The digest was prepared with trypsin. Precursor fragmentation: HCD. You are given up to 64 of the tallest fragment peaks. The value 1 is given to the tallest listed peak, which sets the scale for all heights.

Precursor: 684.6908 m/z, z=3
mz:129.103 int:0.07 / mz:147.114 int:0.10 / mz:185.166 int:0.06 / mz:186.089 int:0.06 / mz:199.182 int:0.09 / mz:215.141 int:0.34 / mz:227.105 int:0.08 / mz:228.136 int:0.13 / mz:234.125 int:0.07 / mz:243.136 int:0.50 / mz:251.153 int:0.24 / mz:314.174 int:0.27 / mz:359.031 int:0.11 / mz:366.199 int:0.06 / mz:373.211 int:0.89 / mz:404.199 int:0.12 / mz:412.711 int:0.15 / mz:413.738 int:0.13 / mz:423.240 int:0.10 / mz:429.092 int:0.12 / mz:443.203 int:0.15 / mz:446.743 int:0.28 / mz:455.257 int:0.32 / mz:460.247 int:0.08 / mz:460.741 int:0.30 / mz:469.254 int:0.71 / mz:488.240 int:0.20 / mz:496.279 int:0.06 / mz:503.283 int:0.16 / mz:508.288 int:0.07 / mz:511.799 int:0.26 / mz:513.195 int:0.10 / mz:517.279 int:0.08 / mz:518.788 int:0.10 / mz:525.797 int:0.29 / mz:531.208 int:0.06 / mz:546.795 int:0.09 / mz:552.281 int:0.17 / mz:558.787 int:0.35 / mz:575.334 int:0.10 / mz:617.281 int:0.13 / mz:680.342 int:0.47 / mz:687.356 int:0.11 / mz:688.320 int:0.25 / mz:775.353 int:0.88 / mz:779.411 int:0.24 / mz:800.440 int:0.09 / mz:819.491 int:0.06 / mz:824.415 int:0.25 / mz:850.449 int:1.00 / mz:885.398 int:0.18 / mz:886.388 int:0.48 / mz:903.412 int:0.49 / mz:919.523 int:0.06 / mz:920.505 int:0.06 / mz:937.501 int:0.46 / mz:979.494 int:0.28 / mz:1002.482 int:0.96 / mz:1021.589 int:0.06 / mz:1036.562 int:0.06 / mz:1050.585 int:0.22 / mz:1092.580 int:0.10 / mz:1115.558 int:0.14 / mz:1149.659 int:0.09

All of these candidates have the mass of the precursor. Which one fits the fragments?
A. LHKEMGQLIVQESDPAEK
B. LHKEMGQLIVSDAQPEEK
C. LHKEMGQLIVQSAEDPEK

Result: C, LHKEMGQLIVQSAEDPEK. Ion types: b and y; matched: 15 for A, 14 for B and 19 for C.

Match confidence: 99%
Annotation: 129.10 [y1-H2O] | 147.11 [y1] | 186.09 [internal GQ] | 227.11 [internal PE] | 228.14 [internal VQ] | 251.15 [b2] | 373.21 [y3] | 404.20 [b7-NH3 2+] | 412.71 [b7 2+] | 443.20 [y8-H2O 2+] | 460.25 [b8-H2O 2+] | 460.74 [b8-NH3 2+] | 469.25 [b8 2+] | 488.24 [y4] | 508.29 [b4] | 517.28 [b9-NH3 2+] | 525.80 [b9 2+] | 575.33 [b10 2+] | 617.28 [y5] | 688.32 [y6] | 775.35 [y7] | 824.42 [b7] | 885.40 [y8-H2O] | 886.39 [y8-NH3] | 903.41 [y8] | 937.50 [b8] | 1002.48 [y9] | 1050.59 [b9] | 1115.56 [y10] | 1149.66 [b10]